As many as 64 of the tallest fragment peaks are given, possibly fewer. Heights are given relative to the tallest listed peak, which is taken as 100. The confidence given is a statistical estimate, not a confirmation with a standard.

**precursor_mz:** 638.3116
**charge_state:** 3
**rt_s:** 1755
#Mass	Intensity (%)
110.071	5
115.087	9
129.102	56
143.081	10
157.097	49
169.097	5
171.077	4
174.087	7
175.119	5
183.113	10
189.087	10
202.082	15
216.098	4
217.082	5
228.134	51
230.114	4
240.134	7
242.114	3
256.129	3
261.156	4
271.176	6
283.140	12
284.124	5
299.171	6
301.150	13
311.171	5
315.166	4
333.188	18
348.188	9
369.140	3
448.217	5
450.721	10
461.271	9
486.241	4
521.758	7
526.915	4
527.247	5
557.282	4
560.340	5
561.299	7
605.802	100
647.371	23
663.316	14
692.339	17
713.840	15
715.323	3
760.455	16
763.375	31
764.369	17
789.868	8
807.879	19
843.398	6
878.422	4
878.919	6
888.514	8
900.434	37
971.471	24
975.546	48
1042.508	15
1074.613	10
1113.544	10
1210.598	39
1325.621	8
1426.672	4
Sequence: GVAASTTDPAAAHAMLDSAR, probability 99%
Modified residues: none
Chemical formula: C78H129N25O29S
Precursor error: +1.1 ppm
Share of listed intensity explained: 75%
Taxon: Homo sapiens
Measured neutral mass: 1911.913 Da
Peak annotations: 110.07: immonium H, 115.09: internal-AA-CO, 129.10: a2, 143.08: internal-AA, 157.10: b2, 169.10: internal-PA, 171.08: internal-ST-H2O, 175.12: y1, 189.09: internal-ST, 216.10: y4-NH3++, 217.08: internal-TD, 228.13: b3, 230.11: internal-AAS, 240.13: internal-PAA, 271.18: a4, 284.12: internal-DPA, 299.17: b4, 311.17: internal-PAAA, 333.19: y3, 448.22: y4, 450.72: y8++, 486.24: y9++, 521.76: y10++, 557.28: y11++, 561.30: y5, 605.80: y12++, 663.32: y13++, 692.34: y6, 713.84: y14++, 763.38: y7, 764.37: y15++, 807.88: y16++, 843.40: y17++, 878.92: y18++, 900.43: y8, 971.47: y9, 1042.51: y10, 1113.54: y11, 1210.60: y12, 1325.62: y13, 1426.67: y14
Another precursor seems to contribute: NSVSQISVLSGGK, 2+, precursor 638.35. Ions: 202.08: b2, 261.16: y3, 301.15: b3, 348.19: y4, 461.27: y5, 560.34: y6, 647.37: y7, 760.46: y8, 888.51: y9, 975.55: y10, 1074.61: y11

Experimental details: Material from Homo sapiens was analysed. Sample conditions: material: right atrium biopsy; clinical group: mitral valve regurgitation; fraction: 7. For digestion, trypsin was used. The fragmentation method was HCD, and the measurements were made on Q Exactive.